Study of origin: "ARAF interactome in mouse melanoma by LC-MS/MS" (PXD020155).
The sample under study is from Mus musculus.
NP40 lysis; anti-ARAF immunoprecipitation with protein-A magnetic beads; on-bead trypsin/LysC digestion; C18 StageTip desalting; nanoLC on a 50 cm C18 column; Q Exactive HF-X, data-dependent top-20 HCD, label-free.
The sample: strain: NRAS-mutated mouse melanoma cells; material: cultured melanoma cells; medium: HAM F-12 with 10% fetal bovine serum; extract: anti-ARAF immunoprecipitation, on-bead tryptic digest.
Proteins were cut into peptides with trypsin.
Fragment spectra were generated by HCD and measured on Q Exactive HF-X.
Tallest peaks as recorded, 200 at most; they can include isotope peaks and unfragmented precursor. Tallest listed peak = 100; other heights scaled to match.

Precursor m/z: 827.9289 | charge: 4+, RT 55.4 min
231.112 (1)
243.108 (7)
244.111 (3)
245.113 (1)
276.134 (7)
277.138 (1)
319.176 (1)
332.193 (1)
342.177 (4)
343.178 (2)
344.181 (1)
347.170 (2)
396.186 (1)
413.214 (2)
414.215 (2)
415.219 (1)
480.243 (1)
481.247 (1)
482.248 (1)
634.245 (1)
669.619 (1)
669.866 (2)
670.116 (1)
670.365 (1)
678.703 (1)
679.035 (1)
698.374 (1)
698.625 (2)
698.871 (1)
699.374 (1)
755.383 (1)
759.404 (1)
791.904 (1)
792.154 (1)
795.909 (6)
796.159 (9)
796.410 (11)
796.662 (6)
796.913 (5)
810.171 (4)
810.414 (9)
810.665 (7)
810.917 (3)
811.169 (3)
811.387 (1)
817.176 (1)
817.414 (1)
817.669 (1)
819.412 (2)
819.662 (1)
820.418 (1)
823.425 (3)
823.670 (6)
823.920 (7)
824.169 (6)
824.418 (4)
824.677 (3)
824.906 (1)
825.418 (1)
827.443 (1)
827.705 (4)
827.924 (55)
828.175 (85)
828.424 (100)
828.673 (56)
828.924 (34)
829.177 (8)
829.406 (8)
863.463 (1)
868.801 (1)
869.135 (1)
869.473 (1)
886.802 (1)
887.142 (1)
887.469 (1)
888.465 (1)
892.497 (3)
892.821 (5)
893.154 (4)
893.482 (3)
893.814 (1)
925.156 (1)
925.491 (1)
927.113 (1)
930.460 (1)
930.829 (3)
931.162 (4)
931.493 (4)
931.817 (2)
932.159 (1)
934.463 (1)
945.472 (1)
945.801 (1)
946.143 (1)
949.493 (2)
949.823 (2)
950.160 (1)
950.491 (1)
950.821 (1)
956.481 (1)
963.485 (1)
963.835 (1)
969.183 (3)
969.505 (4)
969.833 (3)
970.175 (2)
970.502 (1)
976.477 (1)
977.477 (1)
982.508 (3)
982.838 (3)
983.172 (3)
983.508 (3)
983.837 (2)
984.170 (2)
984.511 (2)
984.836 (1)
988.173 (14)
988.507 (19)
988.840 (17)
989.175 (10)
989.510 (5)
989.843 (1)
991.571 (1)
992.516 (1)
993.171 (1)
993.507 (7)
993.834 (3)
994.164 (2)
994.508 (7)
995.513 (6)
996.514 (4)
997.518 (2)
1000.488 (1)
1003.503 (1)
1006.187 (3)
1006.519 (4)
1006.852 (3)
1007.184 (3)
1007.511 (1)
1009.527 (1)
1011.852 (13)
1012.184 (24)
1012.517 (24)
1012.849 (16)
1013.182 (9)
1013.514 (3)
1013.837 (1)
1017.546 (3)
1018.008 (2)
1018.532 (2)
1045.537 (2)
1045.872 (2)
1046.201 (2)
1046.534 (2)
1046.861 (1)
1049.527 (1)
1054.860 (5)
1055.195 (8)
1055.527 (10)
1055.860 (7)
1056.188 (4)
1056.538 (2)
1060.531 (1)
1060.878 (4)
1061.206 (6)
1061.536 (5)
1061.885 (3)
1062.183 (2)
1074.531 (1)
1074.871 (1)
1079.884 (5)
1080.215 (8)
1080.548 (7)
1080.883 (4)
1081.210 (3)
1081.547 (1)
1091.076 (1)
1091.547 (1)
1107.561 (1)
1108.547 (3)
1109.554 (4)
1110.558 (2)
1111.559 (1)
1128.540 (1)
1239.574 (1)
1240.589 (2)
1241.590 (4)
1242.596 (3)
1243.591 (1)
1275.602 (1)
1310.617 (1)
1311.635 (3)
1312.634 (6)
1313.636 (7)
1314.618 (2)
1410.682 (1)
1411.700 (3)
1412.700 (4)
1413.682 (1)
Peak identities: 332.193 [y3+] | 819.412 [y15++] | 1017.546 [y19++] | 678.703 [y19+++] | 1091.076 [y20++] | 868.801 [y24+++] | 892.497 [y25+++] | 930.829 [y26+++] | 969.183 [y27+++] | 988.173 [y28+++] | 1011.852 [y29+++] | 1060.878 [y30+++] | 795.909 [y30++++] | 1079.884 [y31+++] | 810.171 [y31++++] | 276.134 [b3+] | 347.170 [b4+] | 634.245 [b7+] | 1128.540 [b12+] | 1275.602 [b13+] | 949.493 [b28+++] | 993.171 [b29+++] | 1054.860 [b31+++] | 1310.617 [y12-NH3+] | 934.463 [b19-NH3++] | 982.508 [b20-H2O++] | 319.176 [a4+] | 823.425 [parent-H2O++++] | 823.670 [parent-NH3++++] | 827.924 [parent++++] | 277.138 [b3+ iso1] | 679.035 [y19+++ iso1] | 796.159 [y30++++ iso1] | 796.410 [y30++++ iso2] | 796.662 [y30++++ iso3] | 823.920 [parent-NH3++++ iso1] | 824.169 [parent-NH3++++ iso2] | 824.418 [parent-NH3++++ iso3] | 828.175 [parent++++ iso1] | 828.424 [parent++++ iso2] | 828.673 [parent++++ iso3] | 869.135 [y24+++ iso1] | 869.473 [y24+++ iso2] | 931.162 [y26+++ iso1] | 931.493 [y26+++ iso2] | 949.823 [b28+++ iso1] | 950.160 [b28+++ iso2] | 950.491 [b28+++ iso3] | 988.507 [y28+++ iso1] | 988.840 [y28+++ iso2] | 989.175 [y28+++ iso3] | 1012.184 [y29+++ iso1] | 1012.517 [y29+++ iso2] | 1012.849 [y29+++ iso3] | 1055.195 [b31+++ iso1] | 1055.527 [b31+++ iso2] | 1055.860 [b31+++ iso3] | 1061.206 [y30+++ iso1] | 1061.536 [y30+++ iso2] | 1080.215 [y31+++ iso1] | 1080.548 [y31+++ iso2] | 1080.883 [y31+++ iso3]
Matches:
  AGFAGDDAPRAVFPSIVGRPRHQGVMVGMGQK | 0.90
Modified residues: none
Formula: C144H230N46O40S2
Monoisotopic mass: 3307.6819 Da
Precursor error: +1.4 ppm
Explained intensity: 64%
Cleavages seen: 14 of 31
Measured neutral mass: 3307.686 Da